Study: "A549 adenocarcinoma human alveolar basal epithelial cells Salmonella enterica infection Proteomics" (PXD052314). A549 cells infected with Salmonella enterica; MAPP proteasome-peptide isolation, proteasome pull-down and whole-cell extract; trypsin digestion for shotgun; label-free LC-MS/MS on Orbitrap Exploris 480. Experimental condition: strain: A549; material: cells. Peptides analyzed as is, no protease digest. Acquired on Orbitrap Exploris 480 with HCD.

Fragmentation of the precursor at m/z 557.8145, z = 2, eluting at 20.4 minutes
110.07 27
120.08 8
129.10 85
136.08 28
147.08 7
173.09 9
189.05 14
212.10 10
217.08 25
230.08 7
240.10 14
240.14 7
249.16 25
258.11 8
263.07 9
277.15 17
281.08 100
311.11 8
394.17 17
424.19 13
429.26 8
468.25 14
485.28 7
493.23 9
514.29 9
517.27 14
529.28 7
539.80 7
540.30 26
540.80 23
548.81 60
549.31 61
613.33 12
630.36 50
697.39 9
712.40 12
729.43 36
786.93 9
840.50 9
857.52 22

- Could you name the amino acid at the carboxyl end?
  Asparagine (N).

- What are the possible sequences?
  QEKVLERVN
ID confidence: confident, 99%
Close rivals: none

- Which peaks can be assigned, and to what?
  - 240.10: b2-H2O
- 258.11: b2
- 429.26: y7++
- 468.25: b4-NH3
- 517.27: y4
- 548.81: prec-H2O++
- 549.31: prec-NH3++
- 613.33: y5-NH3
- 630.36: y5
- 712.40: y6-NH3
- 729.43: y6
- 840.50: y7-NH3
- 857.52: y7

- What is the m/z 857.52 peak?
  m/z 857.52 = y7; the last 7 residues (KVLERVN), charge 1+.

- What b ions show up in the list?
  b2.

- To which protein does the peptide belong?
  Proteasome activator complex subunit 2 (PSME2, Q9UL46, Homo sapiens), residues 143 to 151.

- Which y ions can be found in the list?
  y4, y5, y6 and y7.